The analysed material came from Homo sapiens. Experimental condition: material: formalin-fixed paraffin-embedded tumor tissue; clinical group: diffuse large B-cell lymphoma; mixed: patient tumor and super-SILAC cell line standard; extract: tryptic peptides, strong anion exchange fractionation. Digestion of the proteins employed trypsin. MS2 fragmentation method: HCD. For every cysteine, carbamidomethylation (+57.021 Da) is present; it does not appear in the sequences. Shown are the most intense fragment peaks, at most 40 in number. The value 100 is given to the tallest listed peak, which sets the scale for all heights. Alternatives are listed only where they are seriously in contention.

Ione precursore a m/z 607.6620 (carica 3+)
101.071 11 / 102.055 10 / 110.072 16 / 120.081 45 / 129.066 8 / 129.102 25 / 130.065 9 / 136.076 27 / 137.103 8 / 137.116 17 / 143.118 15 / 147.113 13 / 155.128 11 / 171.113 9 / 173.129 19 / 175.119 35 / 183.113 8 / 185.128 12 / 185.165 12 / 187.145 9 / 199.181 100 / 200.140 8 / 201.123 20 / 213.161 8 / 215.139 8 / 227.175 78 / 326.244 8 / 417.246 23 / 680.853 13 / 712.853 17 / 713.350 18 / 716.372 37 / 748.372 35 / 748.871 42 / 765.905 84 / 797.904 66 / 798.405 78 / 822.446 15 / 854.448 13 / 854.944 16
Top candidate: ILVATNLFGRGM[Oxidation]DIER
Match confidence: 90%
PTMs: oxidation on M12; Chemical formula: C79H133N23O24S; Matched intensity: 77%
Explained peaks: E immonium (102.06) | F immonium (120.08) | internal-VA-CO (143.12) | internal-VA (171.11) | y1 (175.12) | internal-LV-CO (185.17) | a2 (199.18) | internal-LV (213.16) | b2 (227.18) | b3 (326.24) | y3 (417.25) | y12-CH4SO++ (680.85) | y12++ (712.85) | y12++ isotope (713.35) | y13-CH4SO++ (716.37) | y13++ (748.37) | y13++ isotope (748.87) | y14-CH4SO++ (765.91) | y14++ (797.90) | y14++ isotope (798.41) | y15-CH4SO++ (822.45) | y15++ (854.45) | y15++ isotope (854.94)